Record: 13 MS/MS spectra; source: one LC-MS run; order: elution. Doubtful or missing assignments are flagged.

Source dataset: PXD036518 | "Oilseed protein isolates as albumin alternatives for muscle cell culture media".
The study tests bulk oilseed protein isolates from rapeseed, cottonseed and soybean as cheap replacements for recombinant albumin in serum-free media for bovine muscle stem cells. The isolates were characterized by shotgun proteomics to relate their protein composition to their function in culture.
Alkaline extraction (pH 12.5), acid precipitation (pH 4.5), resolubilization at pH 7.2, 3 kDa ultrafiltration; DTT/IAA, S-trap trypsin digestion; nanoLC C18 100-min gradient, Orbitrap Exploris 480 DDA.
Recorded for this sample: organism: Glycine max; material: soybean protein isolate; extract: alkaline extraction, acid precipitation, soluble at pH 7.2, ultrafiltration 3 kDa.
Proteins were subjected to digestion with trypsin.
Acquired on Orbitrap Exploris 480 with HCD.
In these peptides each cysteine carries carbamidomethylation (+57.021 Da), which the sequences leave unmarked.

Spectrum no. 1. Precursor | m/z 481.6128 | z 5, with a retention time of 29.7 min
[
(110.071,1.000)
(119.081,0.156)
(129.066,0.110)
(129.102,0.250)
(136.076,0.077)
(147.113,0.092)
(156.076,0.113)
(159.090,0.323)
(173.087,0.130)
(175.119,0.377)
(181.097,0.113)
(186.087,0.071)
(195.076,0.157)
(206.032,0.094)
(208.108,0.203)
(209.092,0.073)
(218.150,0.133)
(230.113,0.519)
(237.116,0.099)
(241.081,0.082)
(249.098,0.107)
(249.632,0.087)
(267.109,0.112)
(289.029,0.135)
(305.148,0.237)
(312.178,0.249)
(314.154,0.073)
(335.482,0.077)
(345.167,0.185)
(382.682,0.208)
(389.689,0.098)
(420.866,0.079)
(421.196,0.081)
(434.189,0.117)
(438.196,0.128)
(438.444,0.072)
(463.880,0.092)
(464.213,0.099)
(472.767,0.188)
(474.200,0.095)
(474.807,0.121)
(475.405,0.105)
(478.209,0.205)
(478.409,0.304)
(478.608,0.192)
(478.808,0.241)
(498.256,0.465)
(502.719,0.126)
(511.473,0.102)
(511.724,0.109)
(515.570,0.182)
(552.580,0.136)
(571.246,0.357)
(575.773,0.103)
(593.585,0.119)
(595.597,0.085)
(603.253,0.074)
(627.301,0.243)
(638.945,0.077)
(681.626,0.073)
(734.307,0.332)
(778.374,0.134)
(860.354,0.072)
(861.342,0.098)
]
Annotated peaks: none made
Potential peptides: no peptide assigned

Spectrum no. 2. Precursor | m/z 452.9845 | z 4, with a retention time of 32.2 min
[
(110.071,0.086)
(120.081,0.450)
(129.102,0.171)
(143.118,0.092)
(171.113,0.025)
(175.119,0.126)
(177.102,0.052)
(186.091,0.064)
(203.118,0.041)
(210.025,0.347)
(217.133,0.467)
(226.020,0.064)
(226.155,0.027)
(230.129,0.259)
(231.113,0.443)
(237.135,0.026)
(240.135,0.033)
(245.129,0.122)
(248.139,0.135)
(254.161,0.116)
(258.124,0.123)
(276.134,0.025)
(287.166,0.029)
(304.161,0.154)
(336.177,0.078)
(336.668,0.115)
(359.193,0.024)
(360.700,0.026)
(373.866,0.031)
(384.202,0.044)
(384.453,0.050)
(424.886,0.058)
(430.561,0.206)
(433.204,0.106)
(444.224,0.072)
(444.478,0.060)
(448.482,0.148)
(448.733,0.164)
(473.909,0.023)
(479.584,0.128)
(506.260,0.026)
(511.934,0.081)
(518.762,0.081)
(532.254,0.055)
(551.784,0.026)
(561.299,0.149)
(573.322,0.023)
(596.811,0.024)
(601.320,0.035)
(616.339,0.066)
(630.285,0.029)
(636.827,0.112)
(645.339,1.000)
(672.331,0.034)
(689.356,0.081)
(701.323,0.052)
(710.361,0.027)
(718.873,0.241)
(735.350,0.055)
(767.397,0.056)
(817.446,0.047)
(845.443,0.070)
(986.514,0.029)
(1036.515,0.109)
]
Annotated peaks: 175.119 = y1 | 304.161 = y2 | 433.204 = y3 | 561.299 = y4 | 689.356 = y5 | 1036.515 = y8 | 518.762 = y8++ | 596.811 = y9++ | 645.339 = y10++ | 430.561 = y10+++ | 718.873 = y11++ | 479.584 = y11+++ | 767.397 = y12++ | 511.934 = y12+++ | 384.202 = y12++++ | 276.134 = b2 | 672.331 = y5-NH3 | 336.177 = y5-H2O++ | 336.668 = y5-NH3++ | 636.827 = y10-NH3++ | 710.361 = y11-NH3++ | 258.124 = b2-H2O | 551.784 = b9-H2O++ | 248.139 = a2 | 448.482 = precursor-H2O++++ | 448.733 = precursor-NH3++++ | 217.133 = FP-CO internal | 245.129 = FP internal | 254.161 = PR internal | 601.320 = PRPP[Oxidation]H internal | 110.071 = imm(H) | 120.081 = imm(F) | 384.453 = y12++++ iso1
Potential peptides:
1) QFPFPRPP[Oxidation]HQKEER	very low, 25%
2) QFPFPRP[Oxidation]PHQKEER	very low, 25%
3) QFPFPRPPH[Oxidation]QKEER	very low, 20%
The site of the modification is ambiguous.

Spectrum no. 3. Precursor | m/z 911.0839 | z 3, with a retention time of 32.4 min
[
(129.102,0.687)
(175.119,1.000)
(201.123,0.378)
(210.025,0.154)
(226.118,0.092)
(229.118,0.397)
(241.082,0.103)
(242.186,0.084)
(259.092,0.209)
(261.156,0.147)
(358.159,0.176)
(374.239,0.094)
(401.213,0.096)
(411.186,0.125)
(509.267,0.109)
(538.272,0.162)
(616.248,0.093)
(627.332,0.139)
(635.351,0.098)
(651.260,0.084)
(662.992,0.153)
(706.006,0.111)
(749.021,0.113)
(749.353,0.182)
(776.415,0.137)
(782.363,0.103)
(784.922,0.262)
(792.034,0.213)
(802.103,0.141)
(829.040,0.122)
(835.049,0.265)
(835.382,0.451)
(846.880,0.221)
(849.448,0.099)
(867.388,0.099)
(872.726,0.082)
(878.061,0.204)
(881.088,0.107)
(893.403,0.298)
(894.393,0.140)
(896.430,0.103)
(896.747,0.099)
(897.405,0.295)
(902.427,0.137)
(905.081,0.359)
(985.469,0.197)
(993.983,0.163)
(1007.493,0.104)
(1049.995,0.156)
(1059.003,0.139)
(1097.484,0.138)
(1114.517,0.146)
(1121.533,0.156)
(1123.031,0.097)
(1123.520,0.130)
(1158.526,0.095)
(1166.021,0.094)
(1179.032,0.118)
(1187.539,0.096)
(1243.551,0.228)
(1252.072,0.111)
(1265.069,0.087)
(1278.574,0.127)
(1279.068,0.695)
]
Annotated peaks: 175.119 = y1 | 401.213 = y3 | 538.272 = y4 | 635.351 = y10++ | 784.922 = y13++ | 849.448 = y14++ | 993.983 = y16++ | 1123.031 = y18++ | 1187.539 = y19++ | 792.034 = y19+++ | 1252.072 = y20++ | 835.049 = y20+++ | 878.061 = y21+++ | 229.118 = b2 | 358.159 = b3 | 616.248 = b5 | 1097.484 = b18++ | 1166.021 = b19++ | 1279.068 = b21++ | 776.415 = y13-NH3++ | 985.469 = y16-NH3++ | 1049.995 = y17-NH3++ | 1114.517 = y18-NH3++ | 1179.032 = y19-NH3++ | 1243.551 = y20-NH3++ | 201.123 = a2 | 905.081 = precursor-H2O+++ | 226.118 = PQ internal | 241.082 = EE-H2O internal | 259.092 = EE internal | 835.382 = y20+++ iso1
Potential peptides:
1) VEEEEECEEGQ[Deamidated]IPRPRPQHPER	moderate, 70%
2) VEEEEECEEGQIPRPRPQ[Deamidated]HPER	very low, 25%
The site of the modification is ambiguous.

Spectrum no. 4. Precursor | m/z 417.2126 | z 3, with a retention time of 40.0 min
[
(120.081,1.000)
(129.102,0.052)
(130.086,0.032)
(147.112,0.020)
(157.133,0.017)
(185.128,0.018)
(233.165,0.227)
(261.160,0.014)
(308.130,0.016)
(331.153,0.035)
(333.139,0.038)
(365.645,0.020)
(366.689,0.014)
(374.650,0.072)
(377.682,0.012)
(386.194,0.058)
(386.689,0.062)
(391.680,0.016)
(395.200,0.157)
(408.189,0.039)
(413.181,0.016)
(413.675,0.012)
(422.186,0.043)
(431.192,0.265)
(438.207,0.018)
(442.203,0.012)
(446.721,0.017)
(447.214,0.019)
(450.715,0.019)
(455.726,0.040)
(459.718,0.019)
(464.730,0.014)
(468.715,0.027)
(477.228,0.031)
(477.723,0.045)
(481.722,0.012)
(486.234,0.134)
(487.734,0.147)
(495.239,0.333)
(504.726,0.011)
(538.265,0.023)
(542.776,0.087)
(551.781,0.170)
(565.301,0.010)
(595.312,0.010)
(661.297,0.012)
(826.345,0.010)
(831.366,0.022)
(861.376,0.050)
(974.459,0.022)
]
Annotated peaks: none made
Potential peptides: unidentified

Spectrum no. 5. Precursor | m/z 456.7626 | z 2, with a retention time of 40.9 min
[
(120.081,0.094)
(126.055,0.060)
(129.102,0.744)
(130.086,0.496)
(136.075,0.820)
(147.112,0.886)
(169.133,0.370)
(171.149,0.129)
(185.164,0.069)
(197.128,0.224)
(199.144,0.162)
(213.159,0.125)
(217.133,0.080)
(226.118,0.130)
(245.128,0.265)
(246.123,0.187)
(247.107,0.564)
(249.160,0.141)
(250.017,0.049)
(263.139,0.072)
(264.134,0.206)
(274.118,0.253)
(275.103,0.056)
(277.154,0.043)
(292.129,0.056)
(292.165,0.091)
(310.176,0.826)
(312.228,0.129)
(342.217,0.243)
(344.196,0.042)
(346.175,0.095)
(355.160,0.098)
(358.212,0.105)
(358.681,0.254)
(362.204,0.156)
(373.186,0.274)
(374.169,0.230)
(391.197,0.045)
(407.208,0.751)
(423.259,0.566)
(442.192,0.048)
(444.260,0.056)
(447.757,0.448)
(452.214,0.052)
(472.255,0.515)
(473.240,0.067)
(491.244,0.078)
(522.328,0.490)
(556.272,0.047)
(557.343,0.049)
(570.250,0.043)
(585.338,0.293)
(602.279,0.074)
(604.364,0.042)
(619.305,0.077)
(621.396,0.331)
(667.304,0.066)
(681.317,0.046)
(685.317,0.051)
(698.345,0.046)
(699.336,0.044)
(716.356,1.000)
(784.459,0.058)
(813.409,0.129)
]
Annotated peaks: 147.112 = y1 | 310.176 = y2 | 423.259 = y3 | 522.328 = y4 | 621.396 = y5 | 784.459 = y6 | 292.129 = b2 | 391.197 = b3 | 129.102 = y1-H2O | 130.086 = y1-NH3 | 292.165 = y2-H2O | 604.364 = y5-NH3 | 274.118 = b2-H2O | 275.103 = b2-NH3 | 373.186 = b3-H2O | 374.169 = b3-NH3 | 472.255 = b4-H2O | 473.240 = b4-NH3 | 585.338 = b5-H2O | 264.134 = a2 | 447.757 = precursor-H2O++ | 171.149 = VV-CO internal | 185.164 = VL-CO internal | 199.144 = VV internal | 213.159 = VL internal | 249.160 = LY-CO internal | 263.139 = YV internal | 277.154 = LY internal | 312.228 = VVL internal | 362.204 = YVV internal | 136.075 = imm(Y)
Potential peptides:
1) QYVVLYK	very high, 99%
Theoretical neutral mass: 911.5117 Da; Order taken from the database: none

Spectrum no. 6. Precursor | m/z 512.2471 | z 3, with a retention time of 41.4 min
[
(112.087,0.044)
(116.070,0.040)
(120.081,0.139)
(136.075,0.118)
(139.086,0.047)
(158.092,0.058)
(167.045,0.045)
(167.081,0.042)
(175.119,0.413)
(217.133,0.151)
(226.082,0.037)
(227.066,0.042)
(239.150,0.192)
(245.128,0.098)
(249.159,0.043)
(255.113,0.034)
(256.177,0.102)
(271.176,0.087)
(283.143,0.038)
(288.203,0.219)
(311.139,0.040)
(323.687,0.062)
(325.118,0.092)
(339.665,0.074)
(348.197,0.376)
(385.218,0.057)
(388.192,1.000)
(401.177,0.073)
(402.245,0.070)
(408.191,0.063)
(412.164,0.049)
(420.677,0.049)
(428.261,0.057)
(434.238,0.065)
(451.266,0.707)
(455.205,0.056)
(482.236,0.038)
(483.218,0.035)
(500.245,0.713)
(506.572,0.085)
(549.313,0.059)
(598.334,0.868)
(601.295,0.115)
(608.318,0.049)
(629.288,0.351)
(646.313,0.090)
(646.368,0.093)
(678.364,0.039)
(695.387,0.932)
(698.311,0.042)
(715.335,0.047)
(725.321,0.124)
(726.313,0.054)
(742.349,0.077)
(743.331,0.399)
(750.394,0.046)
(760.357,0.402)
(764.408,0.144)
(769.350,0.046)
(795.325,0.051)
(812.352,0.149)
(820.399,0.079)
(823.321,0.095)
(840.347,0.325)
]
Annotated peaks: 175.119 = y1 | 288.203 = y2 | 451.266 = y3 | 598.334 = y4 | 695.387 = y5 | 348.197 = y5++ | 256.177 = b2 | 385.218 = b3 | 500.245 = b4 | 629.288 = b5 | 743.331 = b6 | 840.347 = b7 | 420.677 = b7++ | 158.092 = y1-NH3 | 271.176 = y2-NH3 | 434.238 = y3-NH3 | 678.364 = y5-NH3 | 388.192 = y6-NH3++ | 239.150 = b2-NH3 | 120.081 = b2-NH3++ | 482.236 = b4-H2O | 483.218 = b4-NH3 | 725.321 = b6-H2O | 823.321 = b7-NH3 | 412.164 = b7-NH3++ | 601.295 = a5 | 715.335 = a6 | 812.352 = a7 | 506.572 = precursor-NH3+++ | 217.133 = PF-CO internal | 245.128 = PF internal | 283.143 = FY-CO internal | 311.139 = FY internal | 401.177 = RED internal | 408.191 = PFY internal | 112.087 = imm(R-NH3) | 136.075 = imm(Y)
Potential peptides:
1) VREDENN[Ammonia-loss]PFYLR	moderate, 70%

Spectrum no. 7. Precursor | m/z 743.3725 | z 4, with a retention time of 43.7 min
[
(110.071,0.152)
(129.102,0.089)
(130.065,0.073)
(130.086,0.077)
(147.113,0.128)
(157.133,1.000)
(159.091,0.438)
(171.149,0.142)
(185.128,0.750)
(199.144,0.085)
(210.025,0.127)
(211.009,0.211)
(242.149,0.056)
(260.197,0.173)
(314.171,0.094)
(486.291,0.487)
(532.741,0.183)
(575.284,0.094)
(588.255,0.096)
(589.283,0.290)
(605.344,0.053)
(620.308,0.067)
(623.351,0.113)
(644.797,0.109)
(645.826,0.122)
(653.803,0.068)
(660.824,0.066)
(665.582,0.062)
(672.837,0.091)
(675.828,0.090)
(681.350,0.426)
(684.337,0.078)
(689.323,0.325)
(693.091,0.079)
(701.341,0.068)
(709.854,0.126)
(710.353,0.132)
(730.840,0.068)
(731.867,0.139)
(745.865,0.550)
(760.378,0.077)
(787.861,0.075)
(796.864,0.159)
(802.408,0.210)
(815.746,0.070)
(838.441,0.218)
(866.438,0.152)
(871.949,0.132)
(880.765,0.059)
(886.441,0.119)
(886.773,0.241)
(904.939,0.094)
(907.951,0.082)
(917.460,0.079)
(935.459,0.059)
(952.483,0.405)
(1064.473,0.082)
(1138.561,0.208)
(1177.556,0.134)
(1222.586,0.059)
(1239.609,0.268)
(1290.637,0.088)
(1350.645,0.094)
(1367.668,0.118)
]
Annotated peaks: 147.113 = y1 | 260.197 = y2 | 486.291 = y4 | 623.351 = y5 | 838.441 = y7 | 952.483 = y8 | 1138.561 = y9 | 1239.609 = y10 | 620.308 = y10++ | 1367.668 = y11 | 684.337 = y11++ | 815.746 = y21+++ | 886.441 = y23+++ | 185.128 = b2 | 314.171 = b3 | 689.323 = b13++ | 745.865 = b14++ | 802.408 = b15++ | 866.438 = b16++ | 129.102 = y1-H2O | 130.086 = y1-NH3 | 605.344 = y5-H2O | 935.459 = y8-NH3 | 1222.586 = y10-NH3 | 1350.645 = y11-NH3 | 675.828 = y11-NH3++ | 907.951 = b17-H2O++ | 157.133 = a2 | 242.149 = IQ internal | 110.071 = imm(H) | 159.091 = imm(W) | 886.773 = y23+++ iso1
Potential peptides:
1) ALEPDHRVESEGGLIQTWNSQHPELK	very high, 99%
Theoretical neutral mass: 2969.4631 Da; Order taken from the database: A1-L2, P4-D5, H6-G13, S20-Q21, P23-E24

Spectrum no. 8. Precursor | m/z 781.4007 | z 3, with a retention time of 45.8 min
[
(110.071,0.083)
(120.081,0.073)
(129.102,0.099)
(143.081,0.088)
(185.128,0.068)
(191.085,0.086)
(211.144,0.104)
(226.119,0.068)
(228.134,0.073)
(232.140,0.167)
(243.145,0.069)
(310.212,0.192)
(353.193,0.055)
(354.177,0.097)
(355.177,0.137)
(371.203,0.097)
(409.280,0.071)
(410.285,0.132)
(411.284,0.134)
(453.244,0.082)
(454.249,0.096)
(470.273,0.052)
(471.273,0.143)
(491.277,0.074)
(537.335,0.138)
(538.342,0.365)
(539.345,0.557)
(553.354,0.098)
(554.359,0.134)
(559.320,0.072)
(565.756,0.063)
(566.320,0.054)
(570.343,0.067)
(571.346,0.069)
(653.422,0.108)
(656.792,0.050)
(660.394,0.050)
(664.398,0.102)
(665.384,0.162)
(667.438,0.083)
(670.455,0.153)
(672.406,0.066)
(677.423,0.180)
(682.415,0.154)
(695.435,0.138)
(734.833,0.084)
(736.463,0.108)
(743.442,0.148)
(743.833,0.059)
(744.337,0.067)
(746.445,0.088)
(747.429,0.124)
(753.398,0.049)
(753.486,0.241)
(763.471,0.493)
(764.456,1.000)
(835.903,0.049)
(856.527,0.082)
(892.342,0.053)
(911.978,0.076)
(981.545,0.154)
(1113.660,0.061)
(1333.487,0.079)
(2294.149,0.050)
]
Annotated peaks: 232.140 = y2 | 559.320 = y5 | 672.406 = y6 | 743.442 = y7 | 856.527 = y8 | 1113.660 = y10 | 911.978 = y16++ | 743.833 = b13++ | 835.903 = b15++ | 753.398 = y14-NH3++ | 656.792 = b12-H2O++ | 734.833 = b13-H2O++ | 191.085 = a2 | 110.071 = imm(H) | 744.337 = b13++ iso1
Potential peptides:
1) SMSTIHYNSHATK[Formyl]IALVIDGR	very low, 35%

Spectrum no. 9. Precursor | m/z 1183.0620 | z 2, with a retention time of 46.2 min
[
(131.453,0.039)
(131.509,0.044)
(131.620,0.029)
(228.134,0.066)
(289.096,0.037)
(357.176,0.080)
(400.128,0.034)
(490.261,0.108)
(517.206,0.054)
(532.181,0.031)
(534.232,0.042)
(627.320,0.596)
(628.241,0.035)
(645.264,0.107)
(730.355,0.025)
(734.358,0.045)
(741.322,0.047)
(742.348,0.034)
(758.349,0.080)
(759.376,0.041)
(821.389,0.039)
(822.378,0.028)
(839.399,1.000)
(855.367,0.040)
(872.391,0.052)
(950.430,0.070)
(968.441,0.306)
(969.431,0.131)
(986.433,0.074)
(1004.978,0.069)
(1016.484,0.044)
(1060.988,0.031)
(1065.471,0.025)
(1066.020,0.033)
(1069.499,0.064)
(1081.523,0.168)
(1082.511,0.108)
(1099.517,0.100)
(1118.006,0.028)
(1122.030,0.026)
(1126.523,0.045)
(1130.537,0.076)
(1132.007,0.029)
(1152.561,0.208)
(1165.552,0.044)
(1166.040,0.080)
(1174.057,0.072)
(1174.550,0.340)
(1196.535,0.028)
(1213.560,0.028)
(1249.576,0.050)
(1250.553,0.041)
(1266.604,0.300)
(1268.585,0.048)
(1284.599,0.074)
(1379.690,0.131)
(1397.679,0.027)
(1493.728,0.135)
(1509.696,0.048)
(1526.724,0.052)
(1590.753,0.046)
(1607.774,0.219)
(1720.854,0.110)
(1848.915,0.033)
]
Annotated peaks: 490.261 = y4 | 627.320 = y5 | 742.348 = y6 | 839.399 = y7 | 968.441 = y8 | 1081.523 = y9 | 1152.561 = y10 | 1266.604 = y11 | 1379.690 = y12 | 1493.728 = y13 | 1607.774 = y14 | 1720.854 = y15 | 1848.915 = y16 | 1004.978 = y17++ | 1069.499 = y18++ | 1126.523 = y19++ | 228.134 = b2 | 357.176 = b3 | 517.206 = b4 | 645.264 = b5 | 758.349 = b6 | 872.391 = b7 | 986.433 = b8 | 1099.517 = b9 | 1213.560 = b10 | 1284.599 = b11 | 1397.679 = b12 | 1526.724 = b13 | 1016.484 = b17++ | 1066.020 = b18++ | 1130.537 = b19++ | 821.389 = y7-H2O | 822.378 = y7-NH3 | 950.430 = y8-H2O | 1249.576 = y11-NH3 | 1590.753 = y14-NH3 | 1060.988 = y18-NH3++ | 1118.006 = y19-NH3++ | 628.241 = b5-NH3 | 741.322 = b6-NH3 | 855.367 = b7-NH3 | 1196.535 = b10-NH3 | 1509.696 = b13-NH3 | 1122.030 = b19-NH3++ | 730.355 = a6 | 1174.057 = precursor-H2O++ | 1174.550 = precursor-NH3++ | 289.096 = CQ internal | 532.181 = NECQ internal | 734.358 = PDHRVE internal
Potential peptides:
1) LNECQLNNLNALEPDHRVES	very high, 99%
Theoretical neutral mass: 2364.1128 Da; Order taken from the database: none

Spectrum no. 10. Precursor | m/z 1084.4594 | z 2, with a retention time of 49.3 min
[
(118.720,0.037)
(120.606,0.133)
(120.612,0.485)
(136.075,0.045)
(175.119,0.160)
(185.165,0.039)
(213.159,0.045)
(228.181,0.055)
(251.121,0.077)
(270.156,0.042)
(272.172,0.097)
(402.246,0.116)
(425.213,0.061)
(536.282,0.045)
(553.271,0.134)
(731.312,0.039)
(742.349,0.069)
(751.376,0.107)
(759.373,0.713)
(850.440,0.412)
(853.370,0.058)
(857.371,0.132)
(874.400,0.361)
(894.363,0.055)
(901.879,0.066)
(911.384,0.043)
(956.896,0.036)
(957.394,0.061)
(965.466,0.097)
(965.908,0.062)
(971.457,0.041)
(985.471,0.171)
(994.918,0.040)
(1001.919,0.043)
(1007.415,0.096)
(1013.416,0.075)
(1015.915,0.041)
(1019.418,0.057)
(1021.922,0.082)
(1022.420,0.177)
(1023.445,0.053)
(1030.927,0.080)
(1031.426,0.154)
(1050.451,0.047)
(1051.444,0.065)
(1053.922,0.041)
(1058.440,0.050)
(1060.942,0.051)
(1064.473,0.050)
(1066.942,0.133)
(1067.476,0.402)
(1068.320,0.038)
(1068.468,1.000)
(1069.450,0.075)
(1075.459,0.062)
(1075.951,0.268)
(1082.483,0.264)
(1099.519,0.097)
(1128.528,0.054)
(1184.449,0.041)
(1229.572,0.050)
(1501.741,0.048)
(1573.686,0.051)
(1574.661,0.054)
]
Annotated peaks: 175.119 = y1 | 425.213 = y3 | 553.271 = y5 | 850.440 = y8 | 965.466 = y9 | 1128.528 = y10 | 1229.572 = y11 | 251.121 = a2 | 1075.459 = precursor-H2O++ | 1075.951 = precursor-NH3++ | 136.075 = imm(Y)
Potential peptides:
1) MFTNTDDNTYDPSIGAYSR	high, 90%
Theoretical neutral mass: 2166.9164 Da; Order taken from the database: M1-N8, P12-I14, G15-A16, Y17-S18

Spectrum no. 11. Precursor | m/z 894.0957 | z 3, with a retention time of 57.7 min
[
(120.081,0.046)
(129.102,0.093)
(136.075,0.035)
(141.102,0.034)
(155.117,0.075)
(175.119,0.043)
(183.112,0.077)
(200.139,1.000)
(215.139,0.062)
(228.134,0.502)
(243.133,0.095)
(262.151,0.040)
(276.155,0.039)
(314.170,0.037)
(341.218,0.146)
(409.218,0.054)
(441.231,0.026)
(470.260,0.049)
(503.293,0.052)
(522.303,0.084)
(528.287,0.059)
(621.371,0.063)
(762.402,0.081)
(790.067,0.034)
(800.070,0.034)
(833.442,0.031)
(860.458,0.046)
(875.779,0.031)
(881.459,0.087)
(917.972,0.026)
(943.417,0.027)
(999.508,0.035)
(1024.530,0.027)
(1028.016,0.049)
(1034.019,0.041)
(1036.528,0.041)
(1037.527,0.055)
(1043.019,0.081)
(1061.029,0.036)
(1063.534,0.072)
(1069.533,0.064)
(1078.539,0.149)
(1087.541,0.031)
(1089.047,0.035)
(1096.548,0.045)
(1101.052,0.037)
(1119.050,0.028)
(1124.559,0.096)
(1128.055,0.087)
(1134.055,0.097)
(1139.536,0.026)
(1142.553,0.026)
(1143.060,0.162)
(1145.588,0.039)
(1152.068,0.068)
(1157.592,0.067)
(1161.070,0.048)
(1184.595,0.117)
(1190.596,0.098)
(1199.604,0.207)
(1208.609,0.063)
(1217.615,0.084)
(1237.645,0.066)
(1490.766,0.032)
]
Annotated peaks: 1037.527 = y8 | 1124.559 = y9 | 1237.645 = y10 | 943.417 = b8 | 129.102 = y1-H2O | 833.442 = y7-H2O | 917.972 = y16-NH3++ | 120.081 = imm(F)
Potential peptides:
1) GKQQEEENEGSNILSWFAPEFLK	low, 40%

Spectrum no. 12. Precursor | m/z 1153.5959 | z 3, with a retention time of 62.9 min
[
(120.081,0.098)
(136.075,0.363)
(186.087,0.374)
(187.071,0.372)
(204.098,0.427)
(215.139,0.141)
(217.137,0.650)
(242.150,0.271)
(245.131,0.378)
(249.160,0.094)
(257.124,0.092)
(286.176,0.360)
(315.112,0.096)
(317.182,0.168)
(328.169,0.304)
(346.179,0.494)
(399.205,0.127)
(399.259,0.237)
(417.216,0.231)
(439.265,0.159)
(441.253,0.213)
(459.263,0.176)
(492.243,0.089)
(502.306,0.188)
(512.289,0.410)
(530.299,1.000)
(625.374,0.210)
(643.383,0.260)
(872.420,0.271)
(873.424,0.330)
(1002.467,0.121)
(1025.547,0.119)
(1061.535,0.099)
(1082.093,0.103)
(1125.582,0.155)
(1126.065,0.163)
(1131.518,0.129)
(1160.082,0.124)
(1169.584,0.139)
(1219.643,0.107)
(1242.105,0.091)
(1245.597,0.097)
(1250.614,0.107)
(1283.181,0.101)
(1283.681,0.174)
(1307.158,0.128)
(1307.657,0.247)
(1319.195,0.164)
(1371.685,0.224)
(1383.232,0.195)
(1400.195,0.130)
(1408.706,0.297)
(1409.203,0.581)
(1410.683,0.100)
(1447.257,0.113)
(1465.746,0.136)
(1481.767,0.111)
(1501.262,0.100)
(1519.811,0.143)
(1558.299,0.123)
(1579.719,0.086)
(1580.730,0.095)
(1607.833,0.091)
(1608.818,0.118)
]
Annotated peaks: 204.098 = y2 | 317.182 = y3 | 1410.683 = y13 | 1408.706 = y25++ | 1607.833 = y29++ | 245.131 = b2 | 346.179 = b3 | 459.263 = b4 | 530.299 = b5 | 643.383 = b6 | 1283.181 = b23++ | 186.087 = y2-H2O | 187.071 = y2-NH3 | 1400.195 = y25-NH3++ | 328.169 = b3-H2O | 441.253 = b4-H2O | 512.289 = b5-H2O | 625.374 = b6-H2O | 1481.767 = b27-NH3++ | 217.137 = a2 | 502.306 = a5 | 215.139 = IT internal | 242.150 = LQ internal | 257.124 = QQ internal | 286.176 = TLA internal | 399.259 = ITLA internal | 439.265 = PVNK internal | 492.243 = QSYL internal | 120.081 = imm(F) | 136.075 = imm(Y) | 1283.681 = b23++ iso1 | 1409.203 = y25++ iso1
Potential peptides:
1) MITLAIPVNKPGRFESFFLSSTQAQQSYLQG	high, 90%
Theoretical neutral mass: 3457.7704 Da; Order taken from the database: M1-I2, P7-F18, L19-Q23, A24-Y28, Q30-G31

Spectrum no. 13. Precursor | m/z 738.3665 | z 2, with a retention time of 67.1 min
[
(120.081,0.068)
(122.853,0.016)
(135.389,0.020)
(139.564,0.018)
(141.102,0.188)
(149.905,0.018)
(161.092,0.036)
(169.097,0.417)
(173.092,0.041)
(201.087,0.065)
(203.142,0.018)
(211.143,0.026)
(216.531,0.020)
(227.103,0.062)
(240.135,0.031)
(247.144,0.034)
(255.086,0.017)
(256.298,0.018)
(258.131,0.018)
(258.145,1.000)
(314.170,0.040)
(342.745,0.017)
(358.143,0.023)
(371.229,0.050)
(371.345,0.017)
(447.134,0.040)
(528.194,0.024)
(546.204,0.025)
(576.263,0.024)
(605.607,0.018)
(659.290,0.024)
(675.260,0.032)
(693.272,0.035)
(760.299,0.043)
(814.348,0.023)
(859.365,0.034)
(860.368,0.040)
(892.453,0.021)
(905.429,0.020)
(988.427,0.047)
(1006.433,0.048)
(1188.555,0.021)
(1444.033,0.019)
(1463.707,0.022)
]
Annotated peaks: 161.092 = y2 | 258.145 = y3 | 371.229 = y4 | 201.087 = b2 | 314.170 = b3 | 760.299 = b7 | 859.365 = b8 | 1006.433 = b9 | 240.135 = y3-H2O | 988.427 = b9-H2O | 173.092 = a2 | 141.102 = PA-CO internal | 169.097 = PA internal | 211.143 = IP internal | 247.144 = VF internal | 447.134 = SEDD internal | 120.081 = imm(F)
Potential peptides:
1) AELSEDDVFVIPAA	very high, 99%
Theoretical neutral mass: 1474.7191 Da; Order taken from the database: A1-E2, S4-D7